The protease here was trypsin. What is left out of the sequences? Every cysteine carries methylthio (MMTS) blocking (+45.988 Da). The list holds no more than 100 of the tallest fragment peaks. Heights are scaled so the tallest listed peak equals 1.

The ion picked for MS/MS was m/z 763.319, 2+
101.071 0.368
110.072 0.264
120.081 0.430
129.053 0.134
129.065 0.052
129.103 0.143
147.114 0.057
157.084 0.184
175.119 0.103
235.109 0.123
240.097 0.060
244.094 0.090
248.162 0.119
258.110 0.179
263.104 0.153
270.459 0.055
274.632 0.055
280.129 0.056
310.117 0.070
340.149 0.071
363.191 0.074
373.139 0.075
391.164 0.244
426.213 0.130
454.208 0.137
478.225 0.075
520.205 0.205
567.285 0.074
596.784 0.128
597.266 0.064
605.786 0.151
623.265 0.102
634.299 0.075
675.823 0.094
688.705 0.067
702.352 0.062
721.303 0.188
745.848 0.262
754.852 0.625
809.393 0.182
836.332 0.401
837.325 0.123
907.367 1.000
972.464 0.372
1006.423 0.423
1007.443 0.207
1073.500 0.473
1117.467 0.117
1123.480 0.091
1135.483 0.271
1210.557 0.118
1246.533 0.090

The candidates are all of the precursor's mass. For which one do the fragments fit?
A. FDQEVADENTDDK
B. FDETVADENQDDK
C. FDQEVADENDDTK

C, sequence FDQEVADENDDTK. Matching b and y ions: 9 for A, 3 for B and 11 for C.

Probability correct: 99%
Marked peaks: immonium Q = 101.071 | immonium F = 120.081 | y1-H2O = 129.103 | y1 = 147.114 | a2 = 235.109 | int(QE-H2O) = 240.097 | int(DQ) = 244.094 | y2 = 248.162 | int(QE) = 258.110 | b2 = 263.104 | y3 = 363.191 | int(DQE) = 373.139 | b3 = 391.164 | y4 = 478.225 | b4 = 520.205 | y11-H2O++ = 623.265 | y6 = 721.303 | y7 = 836.332 | y8 = 907.367 | y9 = 1006.423 | y10-H2O = 1117.467 | y10 = 1135.483 | y11-NH3 = 1246.533